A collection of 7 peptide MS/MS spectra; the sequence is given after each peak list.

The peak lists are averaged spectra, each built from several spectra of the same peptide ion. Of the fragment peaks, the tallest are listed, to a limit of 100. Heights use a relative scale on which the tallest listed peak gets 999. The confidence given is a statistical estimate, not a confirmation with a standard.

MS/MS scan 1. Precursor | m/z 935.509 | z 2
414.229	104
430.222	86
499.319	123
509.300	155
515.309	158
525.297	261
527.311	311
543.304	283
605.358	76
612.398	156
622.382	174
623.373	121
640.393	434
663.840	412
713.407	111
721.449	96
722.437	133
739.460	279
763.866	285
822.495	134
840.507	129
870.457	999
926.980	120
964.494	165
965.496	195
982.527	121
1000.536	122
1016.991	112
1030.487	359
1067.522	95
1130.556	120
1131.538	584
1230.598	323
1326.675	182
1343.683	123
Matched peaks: 870.457: y8, 1030.487: y9, 1131.538: y10, 1230.598: y11, 1343.683: y12, 414.229: b4, 527.311: b5, 640.393: b6, 739.460: b7, 840.507: b8, 1000.536: b9, 509.300: b5-H2O, 622.382: b6-H2O, 623.373: b6-NH3, 721.449: b7-H2O, 722.437: b7-NH3, 822.495: b8-H2O, 982.527: b9-H2O, 499.319: a5, 612.398: a6, 926.980: prec-NH3++
First choice: SIVNLLVTC[+57.0215]PPDSVSIR - 90%

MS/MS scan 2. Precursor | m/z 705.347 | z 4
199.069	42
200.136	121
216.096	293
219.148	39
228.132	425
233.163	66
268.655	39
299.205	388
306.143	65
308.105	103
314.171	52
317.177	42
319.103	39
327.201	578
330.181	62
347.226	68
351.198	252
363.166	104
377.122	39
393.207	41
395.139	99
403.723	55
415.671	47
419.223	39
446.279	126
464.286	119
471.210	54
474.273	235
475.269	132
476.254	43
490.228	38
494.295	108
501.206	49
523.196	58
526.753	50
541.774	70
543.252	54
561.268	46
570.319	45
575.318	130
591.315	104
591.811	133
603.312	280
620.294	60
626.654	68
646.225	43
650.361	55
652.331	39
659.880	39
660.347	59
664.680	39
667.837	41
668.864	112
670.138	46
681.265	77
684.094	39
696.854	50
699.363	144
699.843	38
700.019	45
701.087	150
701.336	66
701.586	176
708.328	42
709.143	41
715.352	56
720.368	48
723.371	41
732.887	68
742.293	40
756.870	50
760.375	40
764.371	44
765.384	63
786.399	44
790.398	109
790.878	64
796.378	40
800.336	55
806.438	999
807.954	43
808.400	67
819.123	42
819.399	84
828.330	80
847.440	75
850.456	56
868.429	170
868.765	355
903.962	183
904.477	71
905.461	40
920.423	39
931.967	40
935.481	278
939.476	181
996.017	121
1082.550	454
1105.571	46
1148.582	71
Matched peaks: 351.198: y3, 464.286: y4, 650.361: y5, 732.887: y12++, 790.398: y13++, 903.962: y15++, 939.476: y16++, 626.654: y16+++, 996.017: y17++, 1148.582: y20++, 819.399: y21+++, 868.429: y22+++, 216.096: b2, 363.166: b3, 523.196: b4, 681.265: b6, 828.330: b7, 446.279: y4-H2O, 317.177: y5-NH3++, 591.315: y10-NH3++, 199.069: b2-NH3, 800.336: a7, 701.087: prec-NH3++++, 306.143: int. SAF, 319.103: int. C[+57.0215]SA, 377.122: int. FC[+57.0215]S-H2O, 395.139: int. FC[+57.0215]S, 419.223: int. SAFL, 591.811: y10-NH3++ M+1, 701.336: prec-NH3++++ M+1, 701.586: prec-NH3++++ M+2, 868.765: y22+++ M+1, 904.477: y15++ M+1
First choice: SQFC[+57.0215]SAFLANIDEHKYASVWIFGK - 99%

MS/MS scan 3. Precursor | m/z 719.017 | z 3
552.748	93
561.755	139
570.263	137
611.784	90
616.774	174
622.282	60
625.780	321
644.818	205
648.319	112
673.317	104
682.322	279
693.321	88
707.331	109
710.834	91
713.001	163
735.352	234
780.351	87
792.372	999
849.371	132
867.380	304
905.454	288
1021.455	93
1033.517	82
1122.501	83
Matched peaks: 648.319: y6, 735.352: y7, 792.372: y8, 905.454: y9, 1033.517: y10, 644.818: y13++, 622.282: b6, 693.321: b7, 780.351: b8, 867.380: b9, 1021.455: b11, 1122.501: b12, 561.755: b12++, 625.780: b13++, 682.322: b14++, 710.834: b15++, 849.371: b9-H2O, 552.748: b12-H2O++, 616.774: b13-H2O++, 673.317: b14-H2O++, 713.001: prec-H2O+++
First choice: TPTGHQASSPGTQLGSSQTQGK - 90%

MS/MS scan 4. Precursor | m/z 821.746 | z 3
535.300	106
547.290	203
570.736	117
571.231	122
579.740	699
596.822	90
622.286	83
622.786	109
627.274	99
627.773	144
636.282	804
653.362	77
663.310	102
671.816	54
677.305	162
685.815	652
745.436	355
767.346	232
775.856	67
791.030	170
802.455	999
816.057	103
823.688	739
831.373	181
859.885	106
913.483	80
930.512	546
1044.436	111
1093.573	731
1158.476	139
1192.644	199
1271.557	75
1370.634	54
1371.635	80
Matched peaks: 535.300: y5, 745.436: y7, 802.455: y8, 930.512: y9, 1093.573: y10, 547.290: y10++, 1192.644: y11, 596.822: y11++, 653.362: y12++, 1044.436: b9, 1158.476: b10, 579.740: b10++, 1271.557: b11, 636.282: b11++, 1370.634: b12, 685.815: b12++, 767.346: b13++, 831.373: b14++, 859.885: b15++, 913.483: y9-NH3, 570.736: b10-H2O++, 571.231: b10-NH3++, 627.274: b11-H2O++, 627.773: b11-NH3++, 677.305: b12-NH3++, 816.057: prec-NH3+++, 1371.635: b12 M+1
First choice: QIKEDDEDANLVYQGPISSTIK - 90%

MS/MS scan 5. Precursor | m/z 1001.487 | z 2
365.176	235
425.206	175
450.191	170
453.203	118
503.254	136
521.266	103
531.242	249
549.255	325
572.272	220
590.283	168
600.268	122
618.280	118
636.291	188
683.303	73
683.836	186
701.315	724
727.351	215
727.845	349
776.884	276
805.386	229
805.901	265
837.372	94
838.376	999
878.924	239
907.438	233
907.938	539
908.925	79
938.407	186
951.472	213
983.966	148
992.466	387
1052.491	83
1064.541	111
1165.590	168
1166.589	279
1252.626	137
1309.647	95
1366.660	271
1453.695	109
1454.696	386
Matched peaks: 425.206: y3, 572.272: y4, 701.315: y5, 838.376: y6, 951.472: y7, 1064.541: y8, 1165.590: y9, 1252.626: y10, 1309.647: y11, 1366.660: y12, 683.836: y12++, 1453.695: y13, 727.351: y13++, 776.884: y14++, 805.386: y15++, 878.924: y16++, 907.438: y17++, 450.191: b5, 549.255: b6, 636.291: b7, 837.372: b10, 938.407: b11, 683.303: y5-H2O, 531.242: b6-H2O, 618.280: b7-H2O, 521.266: a6, 992.466: prec-H2O++, 727.845: y13++ M+1, 805.901: y15++ M+1
First choice: STGFGVSGGSTLIHEFYSR - 99%

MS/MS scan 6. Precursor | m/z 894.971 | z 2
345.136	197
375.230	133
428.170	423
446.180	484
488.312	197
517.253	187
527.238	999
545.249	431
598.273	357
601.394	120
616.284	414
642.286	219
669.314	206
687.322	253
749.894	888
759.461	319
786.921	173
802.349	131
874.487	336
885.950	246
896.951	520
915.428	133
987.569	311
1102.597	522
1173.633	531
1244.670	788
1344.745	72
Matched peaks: 375.230: y3, 488.312: y4, 601.394: y5, 759.461: y7, 874.487: y8, 987.569: y9, 1102.597: y10, 1173.633: y11, 1244.670: y12, 786.921: y15++, 345.136: b3, 446.180: b4, 545.249: b5, 616.284: b6, 687.322: b7, 802.349: b8, 915.428: b9, 428.170: b4-H2O, 527.238: b5-H2O, 598.273: b6-H2O, 669.314: b7-H2O, 517.253: a5, 885.950: prec-H2O++
First choice: SEQTVAADLDGTLLISR - 99%

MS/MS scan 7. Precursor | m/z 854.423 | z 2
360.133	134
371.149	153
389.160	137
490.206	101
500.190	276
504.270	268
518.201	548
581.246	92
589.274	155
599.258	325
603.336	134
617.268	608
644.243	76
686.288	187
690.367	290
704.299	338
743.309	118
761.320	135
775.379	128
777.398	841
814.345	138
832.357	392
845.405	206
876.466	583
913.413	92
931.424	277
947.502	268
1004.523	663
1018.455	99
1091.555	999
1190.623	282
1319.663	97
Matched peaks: 504.270: y4, 603.336: y5, 690.367: y6, 777.398: y7, 876.466: y8, 947.502: y9, 1004.523: y10, 1091.555: y11, 1190.623: y12, 1319.663: y13, 775.379: y15++, 389.160: b4, 518.201: b5, 617.268: b6, 704.299: b7, 761.320: b8, 832.357: b9, 931.424: b10, 1018.455: b11, 371.149: b4-H2O, 500.190: b5-H2O, 599.258: b6-H2O, 686.288: b7-H2O, 743.309: b8-H2O, 814.345: b9-H2O, 913.413: b10-H2O, 490.206: a5, 589.274: a6, 845.405: prec-H2O++, 360.133: int. TEE
First choice: SATEEVSGAVSSVTVER - 99%

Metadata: Material from Zea mays was analysed. Fragmentation was carried out by CID.